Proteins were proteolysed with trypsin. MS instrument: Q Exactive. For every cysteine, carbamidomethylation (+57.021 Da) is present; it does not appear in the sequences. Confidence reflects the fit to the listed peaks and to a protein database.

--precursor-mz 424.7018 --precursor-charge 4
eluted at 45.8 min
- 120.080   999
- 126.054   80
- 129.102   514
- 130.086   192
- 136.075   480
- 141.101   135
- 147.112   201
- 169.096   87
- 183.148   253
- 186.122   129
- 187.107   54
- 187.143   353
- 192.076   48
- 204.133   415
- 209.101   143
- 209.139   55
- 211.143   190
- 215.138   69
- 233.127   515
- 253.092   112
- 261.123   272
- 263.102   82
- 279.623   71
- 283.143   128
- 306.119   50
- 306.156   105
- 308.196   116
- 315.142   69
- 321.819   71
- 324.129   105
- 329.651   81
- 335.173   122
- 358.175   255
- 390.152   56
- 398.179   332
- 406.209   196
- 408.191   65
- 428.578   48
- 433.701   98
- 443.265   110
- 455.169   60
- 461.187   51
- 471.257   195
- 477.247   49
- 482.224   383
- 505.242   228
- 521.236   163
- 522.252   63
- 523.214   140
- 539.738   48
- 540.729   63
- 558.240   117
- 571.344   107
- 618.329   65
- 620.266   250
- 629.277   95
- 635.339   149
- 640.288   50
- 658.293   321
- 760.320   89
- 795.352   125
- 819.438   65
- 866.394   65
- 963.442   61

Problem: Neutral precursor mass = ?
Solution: With 1.00728 as the proton mass, (m/z − 1.00728) × 4 = 1694.778 Da.

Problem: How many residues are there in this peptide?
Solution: 15 residues in total.

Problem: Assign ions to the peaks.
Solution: 120.08 (immonium F) | 129.10 (y1-18) | 136.08 (immonium Y) | 204.13 (y2) | 482.22 (y9(2+)) | 398.18 (y7(2+)) | 658.29 (y6) | 261.12 (y5(2+)) | 358.18 (internal-PPY) | 183.15 (a2) | 620.27 (internal-PPYFD) | 505.24 (internal-PPYF) | 147.11 (y1) | 406.21 (y4) | 471.26 (b4) | 130.09 (y1-17) | 211.14 (b2) | 521.24 (y5) | 209.10 (internal-AH) | 523.21 (internal-PYFD) | 141.10 (internal-PA-28) | 186.12 (y2-18) | 795.35 (y7) | 335.17 (y3) | 558.24 (internal-PAHHD) | 308.20 (b3) | 253.09 (internal-HD) | 443.27 (a4) | 324.13 (internal-HDA) | 306.16 (internal-PAH) | 433.70 (y8(2+)) | 629.28 (internal-PAHHDA) | 169.10 (internal-PA) | 263.10 (internal-FD) | 329.65 (y6(2+)) | 321.82 (y9(3+)) | 408.19 (internal-PYF) | 866.39 (y8) | 618.33 (b5) | 963.44 (y9) | 455.17 (internal-HDAM) | 390.15 (internal-HHD) | 187.11 (y2-17) | 461.19 (internal-AHHD) | 640.29 (y6-18) | 539.74 (y10(2+))

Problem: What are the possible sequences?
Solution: LPPYFDPAHHDAMGK
Estimated probability: 99%

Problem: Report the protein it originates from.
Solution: Dihydroorotate dehydrogenase (pyrD, A0A0K2G972), residues 163 to 177.

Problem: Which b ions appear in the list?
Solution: b2, b3, b4 and b5.

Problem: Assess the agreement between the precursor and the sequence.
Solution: By calculation the m/z is 424.7042, which means an error of -5.5 ppm.

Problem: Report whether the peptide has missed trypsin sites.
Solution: No missed sites.